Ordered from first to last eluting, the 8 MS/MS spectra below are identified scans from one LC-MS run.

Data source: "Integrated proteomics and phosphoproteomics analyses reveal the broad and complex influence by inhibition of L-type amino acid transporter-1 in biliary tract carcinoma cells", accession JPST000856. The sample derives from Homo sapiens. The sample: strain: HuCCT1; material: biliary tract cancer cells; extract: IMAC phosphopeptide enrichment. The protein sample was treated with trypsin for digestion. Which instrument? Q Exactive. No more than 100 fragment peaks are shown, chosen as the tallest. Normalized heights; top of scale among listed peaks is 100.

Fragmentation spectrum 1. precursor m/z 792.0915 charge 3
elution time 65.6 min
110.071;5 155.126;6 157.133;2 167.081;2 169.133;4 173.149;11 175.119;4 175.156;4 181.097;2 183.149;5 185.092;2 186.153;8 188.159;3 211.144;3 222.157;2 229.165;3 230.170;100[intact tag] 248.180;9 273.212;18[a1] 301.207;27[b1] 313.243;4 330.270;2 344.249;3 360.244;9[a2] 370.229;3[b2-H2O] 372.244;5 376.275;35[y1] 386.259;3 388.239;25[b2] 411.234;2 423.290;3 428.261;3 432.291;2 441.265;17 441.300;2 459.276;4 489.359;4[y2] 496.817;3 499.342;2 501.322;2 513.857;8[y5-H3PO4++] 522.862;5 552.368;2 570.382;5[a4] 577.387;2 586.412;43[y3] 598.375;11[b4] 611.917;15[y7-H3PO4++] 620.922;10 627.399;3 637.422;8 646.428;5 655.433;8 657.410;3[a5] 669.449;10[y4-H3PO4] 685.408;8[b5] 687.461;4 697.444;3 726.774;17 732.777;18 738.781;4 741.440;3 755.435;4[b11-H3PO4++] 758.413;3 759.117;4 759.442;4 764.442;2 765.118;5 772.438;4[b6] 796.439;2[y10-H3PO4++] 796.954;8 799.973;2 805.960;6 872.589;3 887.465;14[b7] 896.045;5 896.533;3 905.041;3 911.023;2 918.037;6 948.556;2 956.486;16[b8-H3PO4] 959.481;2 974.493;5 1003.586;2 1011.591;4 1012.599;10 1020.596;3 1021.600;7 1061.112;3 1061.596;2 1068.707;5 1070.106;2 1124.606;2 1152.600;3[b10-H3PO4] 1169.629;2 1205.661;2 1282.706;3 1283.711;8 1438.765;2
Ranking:
1. (+229.16)-ASPLSSDS(+79.97)PVK(+229.16)T(+79.97)PIK(+229.16) (confidence 0.98)
Taxon: Homo sapiens | Neutral mass: 2373.253 Da

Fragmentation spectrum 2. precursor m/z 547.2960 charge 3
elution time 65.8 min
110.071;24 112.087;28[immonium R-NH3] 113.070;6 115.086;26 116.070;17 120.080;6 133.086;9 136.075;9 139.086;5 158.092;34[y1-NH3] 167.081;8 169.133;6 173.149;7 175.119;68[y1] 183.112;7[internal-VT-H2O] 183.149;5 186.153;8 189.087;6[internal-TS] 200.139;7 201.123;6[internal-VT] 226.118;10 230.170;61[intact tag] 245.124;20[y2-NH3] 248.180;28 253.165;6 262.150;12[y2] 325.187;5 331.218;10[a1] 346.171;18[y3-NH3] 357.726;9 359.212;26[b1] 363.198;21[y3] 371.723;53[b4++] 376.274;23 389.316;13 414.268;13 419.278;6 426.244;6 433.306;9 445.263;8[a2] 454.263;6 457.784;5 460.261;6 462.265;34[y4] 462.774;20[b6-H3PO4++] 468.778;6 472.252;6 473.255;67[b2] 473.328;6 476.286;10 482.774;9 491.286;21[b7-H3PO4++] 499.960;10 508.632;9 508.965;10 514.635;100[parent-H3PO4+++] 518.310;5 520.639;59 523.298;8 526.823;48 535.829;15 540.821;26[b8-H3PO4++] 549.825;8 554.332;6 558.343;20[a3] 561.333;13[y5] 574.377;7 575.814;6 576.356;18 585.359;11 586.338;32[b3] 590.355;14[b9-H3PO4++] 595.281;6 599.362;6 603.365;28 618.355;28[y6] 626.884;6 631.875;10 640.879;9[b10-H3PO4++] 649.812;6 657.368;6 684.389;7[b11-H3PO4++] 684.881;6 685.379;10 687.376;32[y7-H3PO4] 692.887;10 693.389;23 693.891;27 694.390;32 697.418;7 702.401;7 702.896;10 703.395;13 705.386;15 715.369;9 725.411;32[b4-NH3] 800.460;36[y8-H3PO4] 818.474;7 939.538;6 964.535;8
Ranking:
1. (+229.16)-ENLRLS(+79.97)GVVTSR (confidence 0.99)
Taxon: Homo sapiens | Neutral mass: 1638.866 Da

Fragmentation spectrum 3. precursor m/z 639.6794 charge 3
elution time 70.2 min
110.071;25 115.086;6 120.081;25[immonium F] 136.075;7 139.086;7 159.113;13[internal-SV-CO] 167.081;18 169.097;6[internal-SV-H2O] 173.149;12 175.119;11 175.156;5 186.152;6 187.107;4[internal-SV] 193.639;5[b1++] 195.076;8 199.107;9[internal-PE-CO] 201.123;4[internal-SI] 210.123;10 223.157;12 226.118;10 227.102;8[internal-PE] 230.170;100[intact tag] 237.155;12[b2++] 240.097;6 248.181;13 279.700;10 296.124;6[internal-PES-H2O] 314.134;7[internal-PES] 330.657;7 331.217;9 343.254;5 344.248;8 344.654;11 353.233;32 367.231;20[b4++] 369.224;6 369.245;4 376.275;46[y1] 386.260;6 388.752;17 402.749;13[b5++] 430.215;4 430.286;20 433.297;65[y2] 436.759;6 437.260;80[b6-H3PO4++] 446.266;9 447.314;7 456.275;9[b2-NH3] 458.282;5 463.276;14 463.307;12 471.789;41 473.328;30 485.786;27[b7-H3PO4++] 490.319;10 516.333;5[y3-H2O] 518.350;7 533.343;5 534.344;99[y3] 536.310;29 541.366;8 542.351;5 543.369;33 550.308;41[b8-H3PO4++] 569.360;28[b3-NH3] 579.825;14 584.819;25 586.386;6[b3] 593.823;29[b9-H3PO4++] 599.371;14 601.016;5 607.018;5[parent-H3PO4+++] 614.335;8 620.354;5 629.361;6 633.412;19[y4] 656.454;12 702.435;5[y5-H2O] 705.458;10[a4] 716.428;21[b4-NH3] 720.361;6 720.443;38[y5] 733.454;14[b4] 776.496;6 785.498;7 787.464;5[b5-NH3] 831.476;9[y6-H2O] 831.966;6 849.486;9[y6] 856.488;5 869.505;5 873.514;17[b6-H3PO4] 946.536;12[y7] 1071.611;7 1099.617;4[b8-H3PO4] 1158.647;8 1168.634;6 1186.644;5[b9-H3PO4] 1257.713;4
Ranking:
1. (+229.16)-RSIFAS(+79.97)PESVTGK(+229.16) (confidence 0.99)
Taxon: Homo sapiens | Neutral mass: 1916.016 Da

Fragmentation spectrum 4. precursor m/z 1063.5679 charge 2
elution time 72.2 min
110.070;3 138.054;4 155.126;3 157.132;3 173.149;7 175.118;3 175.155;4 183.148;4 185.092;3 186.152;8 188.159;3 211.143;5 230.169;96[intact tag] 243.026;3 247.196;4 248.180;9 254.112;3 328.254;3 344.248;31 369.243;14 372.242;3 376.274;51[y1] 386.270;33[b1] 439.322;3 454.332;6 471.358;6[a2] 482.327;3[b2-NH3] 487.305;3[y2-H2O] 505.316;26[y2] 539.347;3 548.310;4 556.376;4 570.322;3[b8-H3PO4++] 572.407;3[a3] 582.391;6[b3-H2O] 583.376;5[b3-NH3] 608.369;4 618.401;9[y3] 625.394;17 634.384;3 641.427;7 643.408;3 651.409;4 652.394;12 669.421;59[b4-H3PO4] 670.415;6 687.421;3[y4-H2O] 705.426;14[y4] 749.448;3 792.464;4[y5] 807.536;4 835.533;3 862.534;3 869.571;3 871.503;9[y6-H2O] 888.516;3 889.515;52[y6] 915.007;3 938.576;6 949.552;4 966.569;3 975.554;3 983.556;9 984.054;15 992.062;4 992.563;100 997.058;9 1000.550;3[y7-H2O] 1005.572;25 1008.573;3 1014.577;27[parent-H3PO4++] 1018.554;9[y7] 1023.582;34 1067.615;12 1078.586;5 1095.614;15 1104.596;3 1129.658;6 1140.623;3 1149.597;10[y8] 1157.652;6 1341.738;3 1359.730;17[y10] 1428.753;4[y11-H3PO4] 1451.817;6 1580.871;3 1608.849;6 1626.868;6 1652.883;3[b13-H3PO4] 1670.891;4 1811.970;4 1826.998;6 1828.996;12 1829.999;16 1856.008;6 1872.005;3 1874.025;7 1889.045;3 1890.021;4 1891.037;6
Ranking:
1. (+229.16)-RITS(+79.97)PLMEPSSIEK(+229.16) (confidence 0.99)
Taxon: Homo sapiens | Neutral mass: 2125.121 Da

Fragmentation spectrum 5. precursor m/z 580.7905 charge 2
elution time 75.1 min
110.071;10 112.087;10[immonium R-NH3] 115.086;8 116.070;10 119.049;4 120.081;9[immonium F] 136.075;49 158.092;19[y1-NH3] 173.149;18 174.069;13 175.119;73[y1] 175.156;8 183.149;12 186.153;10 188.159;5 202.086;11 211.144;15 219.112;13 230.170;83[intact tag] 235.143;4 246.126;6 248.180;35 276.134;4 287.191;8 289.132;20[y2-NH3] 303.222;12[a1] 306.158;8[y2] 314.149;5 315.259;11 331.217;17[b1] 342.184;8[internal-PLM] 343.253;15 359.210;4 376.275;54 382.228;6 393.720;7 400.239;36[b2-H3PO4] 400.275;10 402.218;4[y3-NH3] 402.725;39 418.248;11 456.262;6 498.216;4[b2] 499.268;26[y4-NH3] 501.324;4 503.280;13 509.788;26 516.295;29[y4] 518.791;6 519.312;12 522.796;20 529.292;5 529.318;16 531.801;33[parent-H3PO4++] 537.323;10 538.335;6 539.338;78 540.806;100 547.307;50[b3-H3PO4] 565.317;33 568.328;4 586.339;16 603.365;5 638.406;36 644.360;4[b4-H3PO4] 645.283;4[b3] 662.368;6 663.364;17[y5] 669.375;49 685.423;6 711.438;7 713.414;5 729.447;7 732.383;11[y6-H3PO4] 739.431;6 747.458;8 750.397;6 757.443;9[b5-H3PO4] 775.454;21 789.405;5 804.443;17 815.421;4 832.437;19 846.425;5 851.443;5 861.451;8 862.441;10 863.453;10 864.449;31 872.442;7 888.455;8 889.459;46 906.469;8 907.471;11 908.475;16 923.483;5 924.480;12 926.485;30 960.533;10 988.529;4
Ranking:
1. (+229.16)-TS(+79.97)FPLMR (confidence 0.95)
Taxon: Homo sapiens | Neutral mass: 1159.566 Da

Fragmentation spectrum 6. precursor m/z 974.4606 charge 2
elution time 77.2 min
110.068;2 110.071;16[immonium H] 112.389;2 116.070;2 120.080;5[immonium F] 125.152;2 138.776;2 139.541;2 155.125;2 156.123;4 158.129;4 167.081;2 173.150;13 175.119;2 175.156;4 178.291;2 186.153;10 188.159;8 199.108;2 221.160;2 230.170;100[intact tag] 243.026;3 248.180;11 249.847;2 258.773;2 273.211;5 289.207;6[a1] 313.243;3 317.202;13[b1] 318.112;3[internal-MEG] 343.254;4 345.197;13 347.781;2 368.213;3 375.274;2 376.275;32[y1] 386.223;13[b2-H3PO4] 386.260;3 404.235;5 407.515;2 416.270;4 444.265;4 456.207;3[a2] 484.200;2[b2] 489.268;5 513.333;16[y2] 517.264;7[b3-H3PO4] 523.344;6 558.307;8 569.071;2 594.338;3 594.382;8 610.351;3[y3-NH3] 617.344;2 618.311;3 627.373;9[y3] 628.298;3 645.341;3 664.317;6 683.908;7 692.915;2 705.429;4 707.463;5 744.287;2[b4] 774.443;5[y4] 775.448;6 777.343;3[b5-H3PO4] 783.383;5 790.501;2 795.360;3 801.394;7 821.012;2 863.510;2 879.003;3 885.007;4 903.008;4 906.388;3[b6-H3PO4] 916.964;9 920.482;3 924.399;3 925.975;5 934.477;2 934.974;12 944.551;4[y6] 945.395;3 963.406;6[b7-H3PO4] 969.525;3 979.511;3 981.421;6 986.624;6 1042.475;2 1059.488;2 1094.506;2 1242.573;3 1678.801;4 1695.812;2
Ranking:
1. (+229.16)-SS(+79.97)MEMEGIFNHK(+229.16) (confidence 0.98)
Taxon: Homo sapiens | Neutral mass: 1946.907 Da

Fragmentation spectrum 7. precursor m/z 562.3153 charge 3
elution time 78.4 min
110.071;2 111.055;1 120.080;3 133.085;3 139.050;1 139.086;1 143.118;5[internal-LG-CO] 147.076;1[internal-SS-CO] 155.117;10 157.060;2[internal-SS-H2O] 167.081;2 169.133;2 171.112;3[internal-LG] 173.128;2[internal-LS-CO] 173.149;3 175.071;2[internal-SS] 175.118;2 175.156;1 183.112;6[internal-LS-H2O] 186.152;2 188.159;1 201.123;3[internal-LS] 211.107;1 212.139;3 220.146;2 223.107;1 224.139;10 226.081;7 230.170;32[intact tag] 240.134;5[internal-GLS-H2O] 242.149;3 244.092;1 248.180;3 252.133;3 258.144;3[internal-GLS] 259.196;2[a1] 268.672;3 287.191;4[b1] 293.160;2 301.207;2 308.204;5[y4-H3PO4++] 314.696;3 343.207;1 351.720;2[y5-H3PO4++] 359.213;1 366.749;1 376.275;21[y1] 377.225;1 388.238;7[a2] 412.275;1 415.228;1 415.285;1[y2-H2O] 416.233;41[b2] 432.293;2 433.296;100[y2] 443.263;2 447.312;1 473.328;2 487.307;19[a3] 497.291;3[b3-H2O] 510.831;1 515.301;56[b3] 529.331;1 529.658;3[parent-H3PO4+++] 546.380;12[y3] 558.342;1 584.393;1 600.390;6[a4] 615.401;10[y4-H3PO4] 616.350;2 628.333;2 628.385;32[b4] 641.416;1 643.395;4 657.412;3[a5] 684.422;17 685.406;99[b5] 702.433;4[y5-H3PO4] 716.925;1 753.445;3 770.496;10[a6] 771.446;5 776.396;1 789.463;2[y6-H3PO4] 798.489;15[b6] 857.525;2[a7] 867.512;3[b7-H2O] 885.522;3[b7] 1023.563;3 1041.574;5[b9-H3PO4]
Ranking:
1. (+229.16)-GEVLGLSSS(+79.97)LGK(+229.16) (confidence 0.95)
2. (+229.16)-GEVLGLSS(+79.97)SLGK(+229.16) (confidence 0.05)
Taxon: Homo sapiens | Neutral mass: 1683.924 Da

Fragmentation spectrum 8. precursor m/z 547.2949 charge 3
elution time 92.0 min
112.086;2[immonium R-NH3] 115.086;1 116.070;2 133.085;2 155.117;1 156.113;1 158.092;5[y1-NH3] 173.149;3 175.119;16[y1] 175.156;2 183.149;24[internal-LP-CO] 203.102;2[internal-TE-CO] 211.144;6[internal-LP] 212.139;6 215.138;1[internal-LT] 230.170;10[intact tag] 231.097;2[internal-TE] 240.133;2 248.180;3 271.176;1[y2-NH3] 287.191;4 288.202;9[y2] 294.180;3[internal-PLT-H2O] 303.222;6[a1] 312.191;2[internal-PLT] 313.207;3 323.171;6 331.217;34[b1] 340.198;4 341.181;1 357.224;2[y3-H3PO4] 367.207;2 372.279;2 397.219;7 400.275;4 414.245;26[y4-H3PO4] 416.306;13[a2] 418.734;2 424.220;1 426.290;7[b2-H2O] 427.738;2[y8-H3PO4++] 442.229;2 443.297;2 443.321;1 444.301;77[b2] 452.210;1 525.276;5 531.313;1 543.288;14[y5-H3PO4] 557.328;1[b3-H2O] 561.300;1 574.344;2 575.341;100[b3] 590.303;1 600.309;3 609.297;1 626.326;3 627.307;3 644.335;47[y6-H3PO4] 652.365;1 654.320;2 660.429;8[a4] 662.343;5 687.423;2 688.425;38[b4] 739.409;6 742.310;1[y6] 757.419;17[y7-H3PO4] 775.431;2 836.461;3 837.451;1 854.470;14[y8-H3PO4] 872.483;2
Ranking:
1. (+229.16)-TLMLPLTEGS(+79.97)LR (confidence 0.95)
Taxon: Homo sapiens | Neutral mass: 1638.863 Da